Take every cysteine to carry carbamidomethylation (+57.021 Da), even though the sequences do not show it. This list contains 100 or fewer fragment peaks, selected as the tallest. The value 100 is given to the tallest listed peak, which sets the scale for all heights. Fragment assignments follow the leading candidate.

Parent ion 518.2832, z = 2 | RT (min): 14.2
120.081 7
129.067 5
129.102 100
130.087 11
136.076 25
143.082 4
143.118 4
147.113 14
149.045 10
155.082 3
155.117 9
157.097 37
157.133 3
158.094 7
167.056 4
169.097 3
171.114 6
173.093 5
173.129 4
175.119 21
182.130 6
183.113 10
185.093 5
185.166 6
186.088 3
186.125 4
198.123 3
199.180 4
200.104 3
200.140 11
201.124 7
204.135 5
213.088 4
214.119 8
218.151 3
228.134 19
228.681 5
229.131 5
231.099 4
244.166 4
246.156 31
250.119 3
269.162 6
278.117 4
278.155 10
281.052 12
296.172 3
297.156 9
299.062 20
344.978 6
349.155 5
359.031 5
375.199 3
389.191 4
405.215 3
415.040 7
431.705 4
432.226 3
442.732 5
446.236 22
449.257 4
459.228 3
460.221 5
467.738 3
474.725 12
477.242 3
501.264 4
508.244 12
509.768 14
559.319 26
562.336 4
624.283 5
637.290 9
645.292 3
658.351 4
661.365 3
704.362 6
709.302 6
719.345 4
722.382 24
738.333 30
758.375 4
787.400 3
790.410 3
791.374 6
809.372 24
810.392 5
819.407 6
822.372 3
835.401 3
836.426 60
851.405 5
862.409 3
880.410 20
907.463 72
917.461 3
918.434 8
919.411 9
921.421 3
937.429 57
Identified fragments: 175.119 [y1 +R], 246.156 [y2 +A], 375.199 [y3 +E], 446.236 [y4 +A], 559.319 [y5 +I], 722.382 [y6 +Y], 836.426 [y7 +N], 907.463 [y8 +A], 200.140 [b2 +KA], 477.242 [b4 +NY], 661.365 [b6 +IA], 790.410 [b7 +E], 158.094 [y1-NH3], 229.131 [y2-NH3], 819.407 [y7-NH3], 182.130 [b2-H2O], 183.113 [b2-NH3], 296.172 [b3-H2O], 297.156 [b3-NH3], 460.221 [b4-NH3], 509.768 [precursor-NH3^2], 136.076 [immonium Y]
Possible peptides:
1) KANYIAEAR 99%
Formula: C45H74N14O14; Calculated monoisotopic mass: 1034.5509 Da; Share of listed intensity explained: 35%; Measured neutral mass: 1034.552 Da

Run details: enzyme=trypsin. Mass spectrometer Q Exactive HF, fragmentation HCD.